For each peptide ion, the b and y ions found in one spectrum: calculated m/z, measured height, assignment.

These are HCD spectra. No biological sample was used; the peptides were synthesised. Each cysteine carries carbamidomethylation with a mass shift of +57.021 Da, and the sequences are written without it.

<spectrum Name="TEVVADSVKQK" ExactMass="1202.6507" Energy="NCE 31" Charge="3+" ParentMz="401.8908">
<moz>147.113 231.098 275.171 295.187 330.166 352.701 388.219 403.266 437.753 487.287 502.335 589.367 704.394 775.431 874.499</moz>
<ab>7 61 11 13 7 8 26 24 27 6 9 31 40 100 25</ab>
<assignment>"y1" "b2" "y2" "y5++" "b3" "y6++" "y7++" "y3" "y8++" "y9++" "y4" "y5" "y6" "y7" "y8"</assignment>
</spectrum>

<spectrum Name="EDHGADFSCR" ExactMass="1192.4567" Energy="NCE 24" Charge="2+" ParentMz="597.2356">
<moz>382.136 422.182 439.157 475.201 532.714 569.250 625.221 684.277 755.314 812.336</moz>
<ab>31 9 11 100 21 21 12 24 13 77</ab>
<assignment>"b3" "y3" "b4" "y8++" "y9++" "y4" "b6" "y5" "y6" "y7"</assignment>
</spectrum>

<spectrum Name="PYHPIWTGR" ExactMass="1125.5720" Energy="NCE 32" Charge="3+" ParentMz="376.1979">
<moz>175.119 199.595 232.140 248.121 260.137 261.123 333.188 365.206 398.182 433.735 495.235 519.267 608.319 632.352 729.404</moz>
<ab>17 3 12 2 4 1 44 3 46 2 5 100 3 16 38</ab>
<assignment>"y1" "b3++" "y2" "b4++" "y4++" "b2" "y3" "y6++" "b3" "y7++" "b4" "y4" "b5" "y5" "y6"</assignment>
</spectrum>

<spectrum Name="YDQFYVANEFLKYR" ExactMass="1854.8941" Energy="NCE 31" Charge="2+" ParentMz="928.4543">
<moz>175.119 279.098 338.182 407.156 466.277 520.780 554.225 570.314 579.361 651.846 717.288 725.380 726.430 789.409 816.356 846.923 855.472 887.393 969.515 1040.552 1130.479 1139.621 1302.684 1449.753 1577.811</moz>
<ab>11 20 19 70 18 2 34 3 10 8 13 9 15 11 4 5 11 2 38 100 1 71 61 21 1</ab>
<assignment>"y1" "b2" "y2" "b3" "y3" "y8++" "b4" "y9++" "y4" "y10++" "b5" "y11++" "y5" "y12++" "b6" "y13++" "y6" "b7" "y7" "y8" "b9" "y9" "y10" "y11" "y12"</assignment>
</spectrum>